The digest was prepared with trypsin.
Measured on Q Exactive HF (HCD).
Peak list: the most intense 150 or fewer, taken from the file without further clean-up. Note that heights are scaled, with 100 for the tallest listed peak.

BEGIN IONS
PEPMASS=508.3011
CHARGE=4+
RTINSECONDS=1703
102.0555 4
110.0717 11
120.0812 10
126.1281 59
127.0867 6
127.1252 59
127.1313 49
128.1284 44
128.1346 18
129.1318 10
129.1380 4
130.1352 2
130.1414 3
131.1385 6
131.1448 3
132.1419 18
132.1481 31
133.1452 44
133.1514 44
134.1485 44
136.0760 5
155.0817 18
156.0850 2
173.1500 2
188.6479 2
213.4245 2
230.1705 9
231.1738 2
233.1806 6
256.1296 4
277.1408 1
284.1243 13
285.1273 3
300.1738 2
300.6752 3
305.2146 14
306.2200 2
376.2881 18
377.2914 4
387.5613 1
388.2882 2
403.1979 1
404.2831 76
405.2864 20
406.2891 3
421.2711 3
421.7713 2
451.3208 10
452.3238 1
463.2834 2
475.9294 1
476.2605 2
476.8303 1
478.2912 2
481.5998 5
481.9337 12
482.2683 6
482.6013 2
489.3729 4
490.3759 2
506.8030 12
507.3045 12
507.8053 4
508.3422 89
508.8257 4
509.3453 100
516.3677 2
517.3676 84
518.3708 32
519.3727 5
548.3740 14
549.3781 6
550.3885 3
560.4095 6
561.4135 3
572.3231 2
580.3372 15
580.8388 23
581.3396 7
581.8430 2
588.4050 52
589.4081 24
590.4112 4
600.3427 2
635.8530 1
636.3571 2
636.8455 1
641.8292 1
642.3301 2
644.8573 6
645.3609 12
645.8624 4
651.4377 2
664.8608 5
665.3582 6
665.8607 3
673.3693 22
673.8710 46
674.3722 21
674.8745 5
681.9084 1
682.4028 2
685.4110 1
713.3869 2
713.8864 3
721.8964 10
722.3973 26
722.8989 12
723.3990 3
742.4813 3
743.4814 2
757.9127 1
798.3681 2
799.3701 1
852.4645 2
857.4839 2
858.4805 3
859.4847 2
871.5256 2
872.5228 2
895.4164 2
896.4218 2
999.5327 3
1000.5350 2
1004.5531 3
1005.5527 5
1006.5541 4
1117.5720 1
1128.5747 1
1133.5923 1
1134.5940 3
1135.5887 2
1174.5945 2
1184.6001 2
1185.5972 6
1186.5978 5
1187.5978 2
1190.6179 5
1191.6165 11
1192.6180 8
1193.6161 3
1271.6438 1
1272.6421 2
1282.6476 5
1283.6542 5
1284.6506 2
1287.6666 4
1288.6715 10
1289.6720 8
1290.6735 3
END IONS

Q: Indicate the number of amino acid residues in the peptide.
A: The peptide has 13 residues.

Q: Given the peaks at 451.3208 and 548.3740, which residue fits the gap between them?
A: A gap of 97.0532 fits proline (P), residue mass 97.0528.

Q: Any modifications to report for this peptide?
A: Yes - a TMTpro tag on the N-terminus and a TMTpro tag on K13.

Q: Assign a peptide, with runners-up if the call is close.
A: (+304.21)-VLAPGEFGNHRPK(+304.21)
ID confidence: 99%

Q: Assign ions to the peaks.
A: 451.3208 = y1; 548.3740 = y2; 421.2711 = y4^2; 478.2912 = y5^2; 580.3372 = y7^2; 644.8573 = y8^2; 673.3693 = y9^2; 721.8964 = y10^2; 481.5998 = y10^3; 404.2831 = b1; 517.3676 = b2; 588.4050 = b3; 742.4813 = b5; 871.5256 = b6; 635.8530 = y8-H2O^2; 664.8608 = y9-NH3^2; 713.3869 = y10-NH3^2; 376.2881 = a1; 489.3729 = a2; 560.4095 = a3; 127.0867 = PG-CO internal; 155.0817 = PG internal; 284.1243 = PGE internal; 102.0555 = imm. E; 110.0717 = imm. H; 120.0812 = imm. F; 305.2146 = whole tag; 126.1281 = reporter; 127.1252 = reporter; 127.1313 = reporter; 128.1284 = reporter; 128.1346 = reporter; 129.1318 = reporter; 129.1380 = reporter; 130.1352 = reporter; 130.1414 = reporter; 131.1385 = reporter; 131.1448 = reporter; 132.1419 = reporter; 132.1481 = reporter; 133.1452 = reporter; 133.1514 = reporter; 134.1485 = reporter; 156.0850 = PG internal 13C; 285.1273 = PGE internal 13C; 306.2200 = whole tag 13C; 377.2914 = a1 13C; 405.2864 = b1 13C; 406.2891 = b1 13C2; 421.7713 = y4^2 13C; 452.3238 = y1 13C; 490.3759 = a2 13C; 518.3708 = b2 13C; 519.3727 = b2 13C2; 549.3781 = y2 13C; 561.4135 = a3 13C; 589.4081 = b3 13C; 590.4112 = b3 13C2; 665.3582 = y9-NH3^2 13C; 665.8607 = y9-NH3^2 13C2; 713.8864 = y10-NH3^2 13C; 743.4814 = b5 13C; 872.5228 = b6 13C